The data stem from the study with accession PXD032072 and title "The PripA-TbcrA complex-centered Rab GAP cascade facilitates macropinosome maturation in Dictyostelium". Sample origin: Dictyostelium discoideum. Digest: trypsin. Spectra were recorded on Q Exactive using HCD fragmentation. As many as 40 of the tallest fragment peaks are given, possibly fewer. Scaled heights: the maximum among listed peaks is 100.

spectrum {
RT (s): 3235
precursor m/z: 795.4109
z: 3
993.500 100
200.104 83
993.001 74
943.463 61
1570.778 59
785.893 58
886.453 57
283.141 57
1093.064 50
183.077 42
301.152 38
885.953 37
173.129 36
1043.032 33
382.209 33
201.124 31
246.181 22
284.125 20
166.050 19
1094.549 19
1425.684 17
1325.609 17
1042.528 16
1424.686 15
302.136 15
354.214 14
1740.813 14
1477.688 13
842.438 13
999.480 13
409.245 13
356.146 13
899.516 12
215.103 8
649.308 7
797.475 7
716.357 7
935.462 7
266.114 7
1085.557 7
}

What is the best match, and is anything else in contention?
AQTVVDSLPEELRTEGSYYVK
Estimated confidence: almost certain

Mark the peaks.
246.181: y_2; 409.245: y_3; 716.357: y_6; 1570.778: y_13; 785.893: y_13++; 842.438: y_14++; 885.953: y_15++; 943.463: y_16++; 993.001: y_17++; 1042.528: y_18++; 1093.064: y_19++; 200.104: b_2; 301.152: b_3; 183.077: b_2-NH3; 283.141: b_3-H2O; 284.125: b_3-NH3; 382.209: b_4-H2O; 173.129: int TV-CO; 201.124: int TV; 215.103: int VD; 302.136: int VDS; 356.146: int PEE; 886.453: y_15++ isotope; 993.500: y_17++ isotope; 1043.032: y_18++ isotope

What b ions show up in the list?
b2 and b3.